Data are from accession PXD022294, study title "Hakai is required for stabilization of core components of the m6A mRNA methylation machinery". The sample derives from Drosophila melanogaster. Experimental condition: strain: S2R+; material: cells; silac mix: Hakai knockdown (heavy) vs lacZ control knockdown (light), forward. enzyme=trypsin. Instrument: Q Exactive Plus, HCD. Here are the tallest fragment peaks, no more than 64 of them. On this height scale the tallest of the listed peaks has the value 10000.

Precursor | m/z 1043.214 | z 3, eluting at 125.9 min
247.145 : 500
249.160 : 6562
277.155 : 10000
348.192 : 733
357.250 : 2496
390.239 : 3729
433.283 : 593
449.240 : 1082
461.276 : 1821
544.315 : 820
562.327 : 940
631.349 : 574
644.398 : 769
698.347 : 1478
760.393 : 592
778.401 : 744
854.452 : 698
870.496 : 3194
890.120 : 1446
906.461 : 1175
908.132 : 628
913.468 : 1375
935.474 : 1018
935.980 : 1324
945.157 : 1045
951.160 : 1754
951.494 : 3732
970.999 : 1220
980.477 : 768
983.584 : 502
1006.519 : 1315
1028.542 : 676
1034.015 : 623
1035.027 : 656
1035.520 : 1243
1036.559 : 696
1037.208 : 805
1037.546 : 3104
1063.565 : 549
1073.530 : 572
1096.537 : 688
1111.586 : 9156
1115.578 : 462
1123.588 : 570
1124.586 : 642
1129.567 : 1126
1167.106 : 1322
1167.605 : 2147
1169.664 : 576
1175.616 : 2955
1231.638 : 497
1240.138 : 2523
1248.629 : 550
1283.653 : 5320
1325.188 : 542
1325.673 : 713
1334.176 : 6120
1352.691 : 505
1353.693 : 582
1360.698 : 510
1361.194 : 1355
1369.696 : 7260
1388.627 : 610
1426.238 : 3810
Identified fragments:
y3: 357.250
y6: 644.398
y8: 870.496
y9: 983.584
y10: 1169.664
y15 2+: 935.474
y16 2+: 970.999
y17 2+: 1006.519
y19 2+: 1111.586
y20 2+: 1175.616
y21 2+: 1240.138
y22 2+: 1283.653
y23 2+: 1334.176
y24 2+: 1369.696
y24 3+: 913.468
y25 2+: 1426.238
y25 3+: 951.160
b2: 277.155
b3: 390.239
b4: 461.276
b5: 562.327
b7: 778.401
b8: 906.461
b19 2+: 1129.567
y20-NH3 2+: 1167.106
y23-NH3 2+: 1325.673
y24-H2O 2+: 1360.698
y24-NH3 2+: 1361.194
b5-H2O: 544.315
b6-H2O: 631.349
b7-H2O: 760.393
a2: 249.160
a4: 433.283
p-H2O 3+: 1037.208
y15 2+ isotope: 935.980
y25 3+ isotope: 951.494
y20-NH3 2+ isotope: 1167.605
Best hit: YLIATSEQPIAAYHRDEWLPESSLPIK
Chance of being right: 0.99
PTMs: none; Molecular formula: C144H219N35O43; Monoisotopic mass: 3126.6026 Da; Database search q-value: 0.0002; Organism: Drosophila melanogaster